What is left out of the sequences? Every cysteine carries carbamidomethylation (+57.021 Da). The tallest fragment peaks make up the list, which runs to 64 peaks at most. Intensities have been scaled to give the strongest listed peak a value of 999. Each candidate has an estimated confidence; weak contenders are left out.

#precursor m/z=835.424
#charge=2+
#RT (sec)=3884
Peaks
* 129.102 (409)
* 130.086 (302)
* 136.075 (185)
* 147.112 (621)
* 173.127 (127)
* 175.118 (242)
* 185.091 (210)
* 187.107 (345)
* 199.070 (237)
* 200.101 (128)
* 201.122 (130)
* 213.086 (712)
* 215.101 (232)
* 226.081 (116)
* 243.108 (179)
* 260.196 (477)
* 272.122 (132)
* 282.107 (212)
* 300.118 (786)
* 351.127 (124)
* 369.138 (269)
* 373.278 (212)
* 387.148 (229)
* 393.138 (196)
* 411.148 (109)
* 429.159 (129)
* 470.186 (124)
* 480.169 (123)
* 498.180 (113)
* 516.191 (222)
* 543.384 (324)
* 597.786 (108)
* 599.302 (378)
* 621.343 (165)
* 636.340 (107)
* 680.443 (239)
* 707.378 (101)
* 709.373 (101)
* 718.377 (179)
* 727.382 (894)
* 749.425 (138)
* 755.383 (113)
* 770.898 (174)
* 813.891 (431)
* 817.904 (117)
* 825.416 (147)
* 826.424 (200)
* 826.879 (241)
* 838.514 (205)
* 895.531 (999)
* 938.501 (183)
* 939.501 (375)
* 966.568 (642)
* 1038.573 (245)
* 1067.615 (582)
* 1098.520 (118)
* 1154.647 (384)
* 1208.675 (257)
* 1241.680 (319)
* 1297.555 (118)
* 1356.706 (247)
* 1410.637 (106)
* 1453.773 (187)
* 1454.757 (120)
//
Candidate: [+42.0106]-SSPDSSTAGGTHGLLLK - 0.99
Mods: acetylation on the N-terminus | Elemental formula: C70H116N20O27 | Calculated mass: 1668.8319 Da | Share of listed intensity explained: 63% | Protein's organism: Sparus aurata | Observed mass: 1668.833 Da
Fragment ions:
* 129.102 = y1-H2O+
* 130.086 = y1-NH3+
* 147.112 = y1+
* 185.091 = SP internal
* 199.070 = b2-H2O+
* 213.086 = PD internal
* 260.196 = y2+
* 282.107 = SPD-H2O internal
* 300.118 = SPD internal
* 373.278 = y3+
* 387.148 = SPDS internal
* 411.148 = b4-H2O+
* 429.159 = b4+
* 498.180 = b5-H2O+
* 516.191 = b5+
* 543.384 = y5+
* 621.343 = y13++
* 680.443 = y6+
* 718.377 = y15-H2O++
* 727.382 = y15++
* 770.898 = y16++
* 838.514 = y8+
* 895.531 = y9+
* 966.568 = y10+
* 1067.615 = y11+
* 1154.647 = y12+
* 1241.680 = y13+
* 1297.555 = b14+
* 1356.706 = y14+
* 1410.637 = b15+

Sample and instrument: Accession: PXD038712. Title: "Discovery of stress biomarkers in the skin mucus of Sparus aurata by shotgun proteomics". Sample source (organism): Sparus aurata. Experimental condition: material: skin mucus; treatment: hypoxia. The peptides come from proteins digested with trypsin. The data come from Q Exactive.